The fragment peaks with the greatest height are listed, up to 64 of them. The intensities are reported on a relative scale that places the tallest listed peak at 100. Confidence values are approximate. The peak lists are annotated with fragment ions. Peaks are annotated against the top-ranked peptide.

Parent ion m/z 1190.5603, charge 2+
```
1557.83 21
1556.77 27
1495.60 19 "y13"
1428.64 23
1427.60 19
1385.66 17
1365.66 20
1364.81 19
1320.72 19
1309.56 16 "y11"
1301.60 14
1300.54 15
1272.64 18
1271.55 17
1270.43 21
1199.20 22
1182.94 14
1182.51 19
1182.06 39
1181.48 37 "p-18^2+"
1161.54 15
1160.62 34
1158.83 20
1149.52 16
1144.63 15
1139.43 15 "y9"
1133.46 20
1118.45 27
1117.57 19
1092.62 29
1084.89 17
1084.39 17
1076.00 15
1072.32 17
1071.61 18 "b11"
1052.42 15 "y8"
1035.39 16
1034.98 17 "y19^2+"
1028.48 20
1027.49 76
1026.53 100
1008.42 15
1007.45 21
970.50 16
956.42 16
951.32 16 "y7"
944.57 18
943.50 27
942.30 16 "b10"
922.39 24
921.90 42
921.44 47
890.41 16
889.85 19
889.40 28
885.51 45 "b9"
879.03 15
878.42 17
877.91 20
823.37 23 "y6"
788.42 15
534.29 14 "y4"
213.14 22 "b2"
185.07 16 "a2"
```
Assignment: LVVSGADKDGEGLSTQC(cam)EC(cam)NIK
Posterior probability: 0.99
Molecular formula: C96H162N28O38S2; Monoisotopic mass: 2379.1046 Da; Mass error: +0.6 ppm; Share of listed intensity explained: 20%; Bond coverage: 10 of 21

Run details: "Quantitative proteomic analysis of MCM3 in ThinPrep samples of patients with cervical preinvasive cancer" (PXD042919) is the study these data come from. Biological source: Homo sapiens. Recorded for this sample: material: cervical cytology cells (ThinPrep liquid-based sample); method: Orbitrap Fusion, DDA. Proteins were subjected to digestion with trypsin. Low-resolution MS/MS; allow 0.5 m/z on fragment masses.